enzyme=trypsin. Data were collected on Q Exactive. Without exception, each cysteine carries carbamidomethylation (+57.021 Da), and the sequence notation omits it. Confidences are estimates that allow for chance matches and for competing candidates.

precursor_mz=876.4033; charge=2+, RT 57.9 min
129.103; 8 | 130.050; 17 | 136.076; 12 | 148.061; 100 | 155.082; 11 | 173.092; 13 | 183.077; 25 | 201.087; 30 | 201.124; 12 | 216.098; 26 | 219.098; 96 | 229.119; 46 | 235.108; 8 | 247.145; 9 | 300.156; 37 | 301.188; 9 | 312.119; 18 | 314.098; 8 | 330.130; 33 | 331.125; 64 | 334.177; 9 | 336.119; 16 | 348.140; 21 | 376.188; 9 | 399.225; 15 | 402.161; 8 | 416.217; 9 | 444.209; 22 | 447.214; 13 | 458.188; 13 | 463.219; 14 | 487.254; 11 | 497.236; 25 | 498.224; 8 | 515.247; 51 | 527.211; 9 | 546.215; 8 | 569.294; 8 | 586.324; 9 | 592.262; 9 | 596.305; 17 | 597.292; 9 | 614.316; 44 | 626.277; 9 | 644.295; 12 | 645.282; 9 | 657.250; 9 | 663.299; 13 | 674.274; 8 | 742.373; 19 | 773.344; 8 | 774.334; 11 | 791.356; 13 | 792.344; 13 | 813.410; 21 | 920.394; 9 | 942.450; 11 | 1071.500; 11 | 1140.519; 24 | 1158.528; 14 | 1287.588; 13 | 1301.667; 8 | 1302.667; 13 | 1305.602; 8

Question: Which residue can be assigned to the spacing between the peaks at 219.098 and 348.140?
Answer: The gap is 129.042, which matches glutamate (E), residue mass 129.043.

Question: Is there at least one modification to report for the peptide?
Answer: No, there is none to report.

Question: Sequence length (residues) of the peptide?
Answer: It contains 16 residues.

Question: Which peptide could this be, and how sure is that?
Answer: SQDLAVQAEESFVEAE [confident, 99%]

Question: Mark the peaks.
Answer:
148.061: y1
219.098: y2
331.125: b3
515.247: b5
229.119: int DL
614.316: b6
300.156: int DLA
330.130: y3-H2O
201.087: y2-H2O
216.098: b2
497.236: b5-H2O
1140.519: b11-H2O
444.209: b4
813.410: b8
348.140: y3
742.373: b7
130.050: y1-H2O
596.305: b6-H2O
399.225: int DLAV
463.219: int ESFV
1158.528: b11
792.344: y7-H2O
663.299: y6-H2O
458.188: int QAEE
1287.588: b12-H2O
201.124: int DL-CO
487.254: a5
942.450: b9
1071.500: b10
376.188: int FVE
416.217: a4
247.145: int FV
597.292: b6-NH3
586.324: a6
334.177: int SFV
1305.602: b12
235.108: int SF
498.224: b5-NH3
314.098: b3-NH3